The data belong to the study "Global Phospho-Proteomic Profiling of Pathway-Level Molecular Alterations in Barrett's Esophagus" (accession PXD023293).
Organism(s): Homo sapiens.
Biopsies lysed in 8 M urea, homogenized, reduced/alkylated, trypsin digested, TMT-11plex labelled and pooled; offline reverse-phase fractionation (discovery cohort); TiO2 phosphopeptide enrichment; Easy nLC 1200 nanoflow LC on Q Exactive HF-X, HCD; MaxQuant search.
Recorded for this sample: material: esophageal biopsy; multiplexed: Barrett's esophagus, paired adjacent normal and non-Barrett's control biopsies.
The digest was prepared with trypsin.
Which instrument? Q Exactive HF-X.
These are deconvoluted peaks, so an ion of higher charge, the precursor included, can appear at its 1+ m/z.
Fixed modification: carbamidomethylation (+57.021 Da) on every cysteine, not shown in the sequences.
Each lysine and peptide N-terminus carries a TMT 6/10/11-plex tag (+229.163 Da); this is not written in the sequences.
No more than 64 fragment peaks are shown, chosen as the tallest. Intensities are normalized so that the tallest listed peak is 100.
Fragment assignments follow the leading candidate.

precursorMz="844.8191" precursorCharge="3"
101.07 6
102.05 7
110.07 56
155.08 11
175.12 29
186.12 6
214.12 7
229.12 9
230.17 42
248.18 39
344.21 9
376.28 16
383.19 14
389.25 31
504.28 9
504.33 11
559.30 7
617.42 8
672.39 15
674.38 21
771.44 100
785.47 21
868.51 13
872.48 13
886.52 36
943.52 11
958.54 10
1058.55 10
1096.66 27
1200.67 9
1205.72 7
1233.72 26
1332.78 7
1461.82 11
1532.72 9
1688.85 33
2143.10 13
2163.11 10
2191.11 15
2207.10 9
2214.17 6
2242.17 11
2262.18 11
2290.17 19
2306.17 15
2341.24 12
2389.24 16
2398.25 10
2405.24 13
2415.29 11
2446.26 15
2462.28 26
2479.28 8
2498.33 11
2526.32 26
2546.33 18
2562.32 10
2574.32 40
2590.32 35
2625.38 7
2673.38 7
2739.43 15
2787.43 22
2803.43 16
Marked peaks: y1 at 376.28; y2 at 504.33; y3 at 617.42; y6 at 958.54; y8 at 1200.67; b1 at 344.21; b3 at 559.30; b4 at 672.39; b5 at 785.47; b6 at 886.52; b8 at 1096.66; b9 at 1233.72; b10 at 1332.78; b11 at 1461.82; b6-18 at 868.51; a9 at 1205.72; imm Q at 101.07; imm E at 102.05; imm H at 110.07; intact tag at 230.17
Candidates:
  NQSLLTPLHVEIDPEIQK (confidence 0.99)
Elemental formula: C108[13C]8H192N26[15N]2O34
Calculated monoisotopic mass: 2531.4365 Da
Matched intensity: 31%
Bonds covered: 13 of 17
Protein: Keratin, type II cytoskeletal 4 (KRT4, P19013)
Species: Homo sapiens